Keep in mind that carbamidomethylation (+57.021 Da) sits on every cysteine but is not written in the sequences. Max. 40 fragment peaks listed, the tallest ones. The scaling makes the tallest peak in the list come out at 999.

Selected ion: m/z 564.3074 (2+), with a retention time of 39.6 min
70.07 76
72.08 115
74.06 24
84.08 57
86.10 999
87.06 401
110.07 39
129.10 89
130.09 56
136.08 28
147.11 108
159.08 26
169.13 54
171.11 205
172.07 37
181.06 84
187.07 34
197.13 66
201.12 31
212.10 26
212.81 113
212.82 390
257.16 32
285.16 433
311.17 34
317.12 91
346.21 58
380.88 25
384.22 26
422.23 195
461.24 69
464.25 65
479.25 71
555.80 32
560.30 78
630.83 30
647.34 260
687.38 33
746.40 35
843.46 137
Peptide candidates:
1. IGNPVSVDQAK | firm, 99%
Mods: none | Precursor error: +1.8 ppm | Intensity explained: 80% | Protein's organism: Cryptococcus neoformans | Stretches of unproven order: I1-G2, Q9-A10
Marked peaks: 86.10 imm. L/I | 285.16 b3 | 87.06 imm. N | 647.34 y6 | 171.11 b2 | 422.23 y8++ | 843.46 y8 | 72.08 imm. V | 147.11 y1 | 129.10 y1-H2O | 560.30 y5 | 70.07 imm. P | 479.25 y9++ | 461.24 y4 | 197.13 int. PV | 464.25 b5-NH3 | 346.21 y3 | 84.08 imm. K-NH3 | 130.09 y1-NH3 | 169.13 int. PV-CO | 172.07 int. GN | 746.40 y7 | 311.17 int. NPV | 555.80 p-NH3++ | 257.16 a3 | 201.12 y2-NH3 | 212.10 int. NP

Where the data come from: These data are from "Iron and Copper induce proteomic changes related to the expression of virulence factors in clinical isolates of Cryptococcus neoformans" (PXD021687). Origin (species): Cryptococcus neoformans VNI. Recorded for this sample: strain: clinical isolate 2807 (VNI); material: cytoplasmic protein extract of yeast cells; medium: minimal medium. Digest: trypsin. Instrument | Q Exactive HF.